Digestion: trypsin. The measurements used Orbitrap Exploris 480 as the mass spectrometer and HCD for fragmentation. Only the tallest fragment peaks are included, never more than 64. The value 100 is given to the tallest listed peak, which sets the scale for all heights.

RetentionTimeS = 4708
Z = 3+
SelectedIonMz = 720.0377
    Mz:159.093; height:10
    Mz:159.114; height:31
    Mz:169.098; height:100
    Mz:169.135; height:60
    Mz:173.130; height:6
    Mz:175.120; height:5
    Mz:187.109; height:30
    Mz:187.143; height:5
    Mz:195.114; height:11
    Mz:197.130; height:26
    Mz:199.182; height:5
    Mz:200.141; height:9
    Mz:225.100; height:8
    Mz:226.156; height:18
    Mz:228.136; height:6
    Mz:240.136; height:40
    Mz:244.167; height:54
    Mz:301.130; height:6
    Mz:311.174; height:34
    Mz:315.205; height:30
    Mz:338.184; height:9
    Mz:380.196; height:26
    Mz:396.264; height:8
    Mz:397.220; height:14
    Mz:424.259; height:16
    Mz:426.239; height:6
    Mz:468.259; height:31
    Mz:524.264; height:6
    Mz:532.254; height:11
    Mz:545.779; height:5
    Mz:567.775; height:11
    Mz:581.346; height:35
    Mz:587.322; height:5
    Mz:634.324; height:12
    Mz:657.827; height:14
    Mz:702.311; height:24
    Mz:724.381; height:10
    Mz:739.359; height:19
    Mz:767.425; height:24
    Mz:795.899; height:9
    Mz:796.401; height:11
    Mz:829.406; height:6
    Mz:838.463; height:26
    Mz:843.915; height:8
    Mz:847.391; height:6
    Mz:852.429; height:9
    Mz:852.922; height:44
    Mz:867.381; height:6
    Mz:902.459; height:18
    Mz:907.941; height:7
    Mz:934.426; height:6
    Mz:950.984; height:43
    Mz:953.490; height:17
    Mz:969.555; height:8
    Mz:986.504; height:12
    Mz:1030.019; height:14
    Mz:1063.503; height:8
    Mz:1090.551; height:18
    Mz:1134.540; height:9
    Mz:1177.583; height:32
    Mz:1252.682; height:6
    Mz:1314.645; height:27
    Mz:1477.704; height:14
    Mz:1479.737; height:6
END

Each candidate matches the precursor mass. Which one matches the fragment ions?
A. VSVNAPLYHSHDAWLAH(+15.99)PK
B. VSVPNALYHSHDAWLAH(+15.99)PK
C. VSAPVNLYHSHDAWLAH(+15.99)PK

VSAPVNLYHSHDAWLAH(+15.99)PK, candidate C. The counts of b and y ions that match are 18 for A, 18 for B and 21 for C.

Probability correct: 90%
Ions assigned: 159.09 = Imm-W; 159.11 = a2; 169.10 = b2-H2O; 169.14 = int(PV-CO); 187.11 = b2; 197.13 = int(PV); 200.14 = int(NL-CO); 225.10 = int(HS); 226.16 = y2-H2O; 228.14 = int(NL); 240.14 = b3-H2O; 244.17 = y2; 301.13 = int(YH); 311.17 = int(PVN); 338.18 = int(LAH(+15.99)); 380.20 = y3-NH3; 397.22 = y3; 424.26 = int(PVNL); 468.26 = y4; 524.26 = int(WLAH(+15.99)); 545.78 = y9^2+; 581.35 = y5; 587.32 = int(PVNLY); 634.32 = y16^3+; 657.83 = y11^2+; 724.38 = int(PVNLYH); 739.36 = y12^2+; 767.43 = y6; 795.90 = y13^2+; 796.40 = y13^2+ M+1; 838.46 = y7; 843.92 = y14-H2O^2+; 852.92 = y14^2+; 902.46 = y15^2+; 950.98 = y16^2+; 953.49 = y8; 986.50 = y17^2+; 1030.02 = y18^2+; 1090.55 = y9; 1177.58 = y10; 1314.65 = y11; 1477.70 = y12